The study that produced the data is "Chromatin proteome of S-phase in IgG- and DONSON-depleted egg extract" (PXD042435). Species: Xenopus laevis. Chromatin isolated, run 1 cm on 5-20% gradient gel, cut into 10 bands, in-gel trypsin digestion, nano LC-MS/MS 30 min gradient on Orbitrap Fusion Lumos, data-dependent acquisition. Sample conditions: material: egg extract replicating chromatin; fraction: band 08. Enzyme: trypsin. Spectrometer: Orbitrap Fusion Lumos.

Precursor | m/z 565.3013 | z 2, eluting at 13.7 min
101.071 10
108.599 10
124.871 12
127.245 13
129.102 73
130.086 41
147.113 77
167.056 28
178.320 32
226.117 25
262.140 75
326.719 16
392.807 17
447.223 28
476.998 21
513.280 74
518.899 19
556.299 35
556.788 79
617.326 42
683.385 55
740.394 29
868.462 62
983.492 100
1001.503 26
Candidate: RQLDGLGQDK (confidence 0.99)
PTMs: none | Chemical formula: C46H80N16O17 | Theoretical neutral mass: 1128.5887 Da | Precursor error: -0.6 ppm | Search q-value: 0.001 | Order not shown by the fragments: R1-D4, G5-L6, G7-Q8
Assignments:
immonium Q: 101.071
y(1)-H2O: 129.102
y(1)-NH3: 130.086
y(1): 147.113
y(2): 262.140
y(4): 447.223
b(4): 513.280
parent-H2O++: 556.299
parent-NH3++: 556.788
y(6): 617.326
b(6): 683.385
b(8): 868.462
b(9): 983.492